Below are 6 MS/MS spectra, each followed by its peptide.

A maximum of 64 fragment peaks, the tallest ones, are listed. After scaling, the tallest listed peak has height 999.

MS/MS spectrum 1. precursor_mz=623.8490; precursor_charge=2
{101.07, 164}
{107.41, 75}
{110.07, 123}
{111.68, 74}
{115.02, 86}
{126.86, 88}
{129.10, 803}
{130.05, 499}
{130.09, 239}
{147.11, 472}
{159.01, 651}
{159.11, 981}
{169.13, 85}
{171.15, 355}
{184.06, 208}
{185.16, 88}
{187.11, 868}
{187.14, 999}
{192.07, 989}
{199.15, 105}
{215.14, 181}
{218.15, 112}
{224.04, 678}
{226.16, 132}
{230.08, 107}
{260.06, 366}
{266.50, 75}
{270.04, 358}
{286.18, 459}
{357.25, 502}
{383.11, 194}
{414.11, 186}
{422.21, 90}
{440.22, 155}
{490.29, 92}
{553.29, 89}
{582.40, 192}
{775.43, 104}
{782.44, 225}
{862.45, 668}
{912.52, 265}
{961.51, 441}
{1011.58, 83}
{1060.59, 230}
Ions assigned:
ion	m/z
y1 +K	147.11
y4 +ETI	490.29
y7 +GDI	775.43
y8 +S	862.45
y9 +V	961.51
y10 +V	1060.59
b2 +SV	187.11
b3 +V	286.18
y1-H2O	129.10
y1-NH3	130.09
a2	159.11
Assignment: SVVVSGDIETIK (0.99)

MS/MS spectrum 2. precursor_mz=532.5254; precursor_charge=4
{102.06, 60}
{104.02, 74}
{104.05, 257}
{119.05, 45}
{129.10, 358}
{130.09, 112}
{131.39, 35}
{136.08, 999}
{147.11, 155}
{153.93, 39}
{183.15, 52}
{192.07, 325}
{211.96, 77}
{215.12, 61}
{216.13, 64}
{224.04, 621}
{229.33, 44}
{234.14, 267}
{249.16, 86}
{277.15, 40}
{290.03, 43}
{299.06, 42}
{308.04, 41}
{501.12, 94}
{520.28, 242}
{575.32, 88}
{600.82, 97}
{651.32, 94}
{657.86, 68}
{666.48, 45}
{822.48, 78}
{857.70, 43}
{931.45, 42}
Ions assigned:
ion	m/z
y1 +K	147.11
y2 +S	234.14
y8	931.45
y10++ +IR	600.82
b4	520.28
b5 +M	651.32
y1-H2O	129.10
y1-NH3	130.09
y2-H2O	216.13
internal YI-CO	249.16
internal YI	277.15
Imm-E	102.06
Imm-M	104.05
Imm-Y	136.08
Assignment: KYEVMYIIRPNIDEESK (0.90)

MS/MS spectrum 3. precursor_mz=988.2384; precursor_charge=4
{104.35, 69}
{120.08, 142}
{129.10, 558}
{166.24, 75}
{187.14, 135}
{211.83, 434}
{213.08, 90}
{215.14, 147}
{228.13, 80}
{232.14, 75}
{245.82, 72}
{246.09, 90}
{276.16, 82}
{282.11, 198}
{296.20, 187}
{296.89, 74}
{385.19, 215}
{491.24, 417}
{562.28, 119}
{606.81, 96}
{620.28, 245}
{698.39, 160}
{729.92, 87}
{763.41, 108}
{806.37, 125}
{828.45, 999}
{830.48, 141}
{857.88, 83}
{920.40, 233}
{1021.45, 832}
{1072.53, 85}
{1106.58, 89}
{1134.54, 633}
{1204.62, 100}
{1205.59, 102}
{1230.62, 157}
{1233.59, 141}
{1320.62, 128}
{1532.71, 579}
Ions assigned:
ion	m/z
y2 +EK	276.16
y4 +TN	491.24
y5 +E	620.28
y6 +W	806.37
y7 +N	920.40
y8 +T	1021.45
y9 +I	1134.54
y10 +V	1233.59
y11 +S	1320.62
y13 +PD	1532.71
b8	828.45
b12	1230.62
y1-H2O	129.10
b12-H2O++	606.81
b15-H2O++	763.41
internal LT-CO	187.14
internal PD	213.08
internal LT	215.14
internal MN	246.09
Imm-F	120.08
Assignment: KVTAEDALPFGTVLTLAATGSEMNPDSVITNWETNEK (0.90)

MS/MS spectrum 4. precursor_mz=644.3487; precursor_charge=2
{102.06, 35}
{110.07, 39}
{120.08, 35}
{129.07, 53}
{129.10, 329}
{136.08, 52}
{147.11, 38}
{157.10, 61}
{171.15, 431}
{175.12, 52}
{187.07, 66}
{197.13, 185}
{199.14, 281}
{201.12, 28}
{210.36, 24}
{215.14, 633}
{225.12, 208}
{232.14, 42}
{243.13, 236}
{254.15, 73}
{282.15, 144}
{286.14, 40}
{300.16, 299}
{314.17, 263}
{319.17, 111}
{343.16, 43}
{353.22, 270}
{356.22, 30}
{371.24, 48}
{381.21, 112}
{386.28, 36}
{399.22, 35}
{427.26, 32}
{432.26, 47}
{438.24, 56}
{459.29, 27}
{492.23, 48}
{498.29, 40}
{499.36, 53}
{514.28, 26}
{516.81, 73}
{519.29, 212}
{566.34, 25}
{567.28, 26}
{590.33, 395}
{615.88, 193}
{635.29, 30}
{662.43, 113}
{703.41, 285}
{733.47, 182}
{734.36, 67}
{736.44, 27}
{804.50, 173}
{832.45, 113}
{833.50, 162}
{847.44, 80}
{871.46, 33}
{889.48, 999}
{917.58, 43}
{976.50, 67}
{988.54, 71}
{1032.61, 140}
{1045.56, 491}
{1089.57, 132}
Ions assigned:
ion	m/z
y1 +R	175.12
y2 +G	232.14
y3 +S	319.17
y4 +I	432.26
y5 +S	519.29
y6 +A	590.33
y7 +I	703.41
y8 +E	832.45
y9 +G	889.48
y10 +V	988.54
y11 +G	1045.56
b2 +EI	243.13
b3 +G	300.16
b4 +V	399.22
y11-H2O++	514.28
b2-H2O	225.12
b3-H2O	282.15
b4-H2O	381.21
b5-H2O	438.24
b6-H2O	567.28
a1	102.06
a2	215.14
internal GV-CO	129.10
internal GV	157.10
internal GE	187.07
internal SI	201.12
internal VGE	286.14
internal EIA	314.17
internal GVGE	343.16
Assignment: EIGVGEIASISGR (0.99)

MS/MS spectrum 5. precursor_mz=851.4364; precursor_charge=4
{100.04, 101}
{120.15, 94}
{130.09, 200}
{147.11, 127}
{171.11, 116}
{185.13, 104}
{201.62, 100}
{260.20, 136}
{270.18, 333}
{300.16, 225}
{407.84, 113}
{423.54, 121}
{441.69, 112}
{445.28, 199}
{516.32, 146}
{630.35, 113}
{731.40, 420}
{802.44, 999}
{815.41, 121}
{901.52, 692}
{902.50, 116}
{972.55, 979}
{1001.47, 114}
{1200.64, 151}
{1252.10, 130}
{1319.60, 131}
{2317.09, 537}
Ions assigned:
ion	m/z
y1 +K	147.11
y2 +I	260.20
y4 +GQ	445.28
y5 +A	516.32
y6 +N	630.35
y7 +T	731.40
y8 +A	802.44
y9 +V	901.52
y10 +A	972.55
y12 +DI	1200.64
y1-NH3	130.09
b19-NH3++	1001.47
internal AV	171.11
internal IA	185.13
internal IAD	300.16
Assignment: RAGYTAVISHRSGETEDSTIADIAVATNAGQIK (0.90)

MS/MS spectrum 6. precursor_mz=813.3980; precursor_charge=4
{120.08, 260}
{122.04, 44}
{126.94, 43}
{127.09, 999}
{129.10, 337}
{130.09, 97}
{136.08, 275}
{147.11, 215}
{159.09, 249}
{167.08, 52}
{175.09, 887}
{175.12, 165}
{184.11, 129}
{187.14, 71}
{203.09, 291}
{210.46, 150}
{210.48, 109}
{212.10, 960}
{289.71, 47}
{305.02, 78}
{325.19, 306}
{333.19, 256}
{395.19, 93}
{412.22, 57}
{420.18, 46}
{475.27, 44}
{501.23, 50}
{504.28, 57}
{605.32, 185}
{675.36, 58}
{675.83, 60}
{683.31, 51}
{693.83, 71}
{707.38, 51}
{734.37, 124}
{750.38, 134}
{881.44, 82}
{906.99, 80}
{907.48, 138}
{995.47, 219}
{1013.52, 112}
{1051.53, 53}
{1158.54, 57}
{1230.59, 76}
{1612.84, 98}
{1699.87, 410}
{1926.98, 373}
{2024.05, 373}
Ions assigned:
ion	m/z
y1 +R	175.12
y4 +LSE	504.28
y5 +T	605.32
y6 +E	734.37
y7 +F	881.44
y8 +N	995.47
y9 +Y	1158.54
Imm-F	120.08
Imm-Y	136.08
Assignment: KTGTLTHFKPDPTMFSTTTYNFETLSER (0.90)

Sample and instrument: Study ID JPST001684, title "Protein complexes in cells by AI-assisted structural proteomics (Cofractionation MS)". The sample was taken from Bacillus subtilis subsp. subtilis str. 168. The study maps protein–protein interactions in Bacillus subtilis by combining in-cell crosslinking MS, co-fractionation MS and AlphaFold-Multimer structure prediction. In this co-fractionation dataset, lysates of cells crosslinked in vivo with DSSO and of untreated cells (three replicates each) were separated by size exclusion chromatography and fractions analysed by label-free LC-MS/MS to compare co-elution profiles. Digestion protease: trypsin. Spectrometer: Q Exactive.